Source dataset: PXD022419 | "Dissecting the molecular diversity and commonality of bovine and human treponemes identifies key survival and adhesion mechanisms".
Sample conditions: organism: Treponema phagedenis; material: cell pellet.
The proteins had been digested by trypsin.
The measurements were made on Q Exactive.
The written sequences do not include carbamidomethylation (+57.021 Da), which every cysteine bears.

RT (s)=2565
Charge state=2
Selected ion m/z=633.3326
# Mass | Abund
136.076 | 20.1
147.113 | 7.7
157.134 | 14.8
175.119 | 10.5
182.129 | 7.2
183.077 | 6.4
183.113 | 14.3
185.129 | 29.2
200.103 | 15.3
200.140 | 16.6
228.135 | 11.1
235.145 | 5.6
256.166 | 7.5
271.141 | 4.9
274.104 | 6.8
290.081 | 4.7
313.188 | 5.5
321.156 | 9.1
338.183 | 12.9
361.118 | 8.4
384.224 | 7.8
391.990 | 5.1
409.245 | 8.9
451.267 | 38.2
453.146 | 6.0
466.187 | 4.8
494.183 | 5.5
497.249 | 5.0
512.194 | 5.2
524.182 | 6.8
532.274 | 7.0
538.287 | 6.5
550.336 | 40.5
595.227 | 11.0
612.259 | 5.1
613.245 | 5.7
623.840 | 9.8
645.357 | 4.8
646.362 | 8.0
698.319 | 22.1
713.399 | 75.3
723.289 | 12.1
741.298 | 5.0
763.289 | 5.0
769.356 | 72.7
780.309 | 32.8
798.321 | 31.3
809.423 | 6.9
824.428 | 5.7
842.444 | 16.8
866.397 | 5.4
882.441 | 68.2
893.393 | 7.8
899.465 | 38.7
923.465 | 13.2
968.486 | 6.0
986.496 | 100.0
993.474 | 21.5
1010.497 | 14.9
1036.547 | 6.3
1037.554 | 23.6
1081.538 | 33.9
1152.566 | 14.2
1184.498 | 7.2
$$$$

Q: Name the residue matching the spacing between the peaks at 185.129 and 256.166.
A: The gap equals 71.037 and corresponds to alanine (A), which has a residue mass of 71.037.

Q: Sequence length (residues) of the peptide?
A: 11 amino acid residues.

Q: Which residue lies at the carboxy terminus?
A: Residue: lysine (K).

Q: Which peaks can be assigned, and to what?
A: 147.113 -> y1 +K; 409.245 -> y3 +YV; 538.287 -> y4 +E; 698.319 -> y5 +C; 769.356 -> y6 +A; 882.441 -> y7 +I; 1010.497 -> y8 +Q; 1081.538 -> y9 +A; 1152.566 -> y10 +A; 185.129 -> b2 +LA; 256.166 -> b3 +A; 384.224 -> b4 +Q; 993.474 -> y8-NH3; 550.336 -> b6-H2O; 157.134 -> a2; 271.141 -> int(AAQ); 313.188 -> int(AQI); 361.118 -> int(ACE); 453.146 -> int(CEY); 524.182 -> int(ACEY); 136.076 -> immonium Y

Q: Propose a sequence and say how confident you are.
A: LAAQIACEYVK, 0.99
Likely co-fragmented peptide: ENMHTQGISGEYVIYR/3 at m/z 632.97, with 175.119 -> y1; 338.183 -> y2; 451.267 -> y3; 512.194 -> b4; 613.245 -> b5; 713.399 -> y5; 741.298 -> b6; 798.321 -> b7; 842.444 -> y6; 899.465 -> y7; 986.496 -> y8; 1184.498 -> b11